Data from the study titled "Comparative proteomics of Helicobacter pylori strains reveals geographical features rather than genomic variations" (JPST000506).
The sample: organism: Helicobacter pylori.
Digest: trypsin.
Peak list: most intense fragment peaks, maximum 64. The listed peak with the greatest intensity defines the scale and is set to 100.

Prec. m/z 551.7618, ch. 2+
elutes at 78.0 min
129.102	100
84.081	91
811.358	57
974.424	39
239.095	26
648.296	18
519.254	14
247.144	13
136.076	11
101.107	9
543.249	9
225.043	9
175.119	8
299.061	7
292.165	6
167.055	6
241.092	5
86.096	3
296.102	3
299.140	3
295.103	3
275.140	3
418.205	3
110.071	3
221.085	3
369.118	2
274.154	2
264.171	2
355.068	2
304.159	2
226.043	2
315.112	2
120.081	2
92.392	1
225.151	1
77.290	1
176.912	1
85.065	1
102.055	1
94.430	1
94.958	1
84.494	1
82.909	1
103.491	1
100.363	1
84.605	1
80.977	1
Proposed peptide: KYYETNER
Assignment confidence: 99%
Modified residues: none
Chemical formula: C48H71N13O17
Theoretical neutral mass: 1101.5091 Da
Intensity explained: 57%
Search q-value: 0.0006
Species: Helicobacter pylori
Observed mass: 1101.509 Da
Fragment annotation:
129.102	100 unknown
84.081	91 K-NH3 immonium
811.358	57 y6
974.424	39 y7
239.095	26 unknown
648.296	18 y5
519.254	14 y4
247.144	13 unknown
136.076	11 Y immonium
101.107	9 a1
543.249	9 precursor-NH3(2+)
225.043	9 unknown
175.119	8 y1
299.061	7 unknown
292.165	6 b2
167.055	6 unknown
241.092	5 unknown
86.096	3 unknown
296.102	3 unknown
299.140	3 unknown
295.103	3 unknown
275.140	3 b2-NH3
418.205	3 y3
110.071	3 unknown
221.085	3 unknown
369.118	2 unknown
274.154	2 b2-H2O
264.171	2 a2
355.068	2 unknown
304.159	2 y2
226.043	2 unknown
315.112	2 unknown
120.081	2 unknown
92.392	1 unknown
225.151	1 unknown
77.290	1 unknown
176.912	1 unknown
85.065	1 unknown
102.055	1 E immonium
94.430	1 unknown
94.958	1 unknown
84.494	1 unknown
82.909	1 unknown
103.491	1 unknown
100.363	1 unknown
84.605	1 unknown
80.977	1 unknown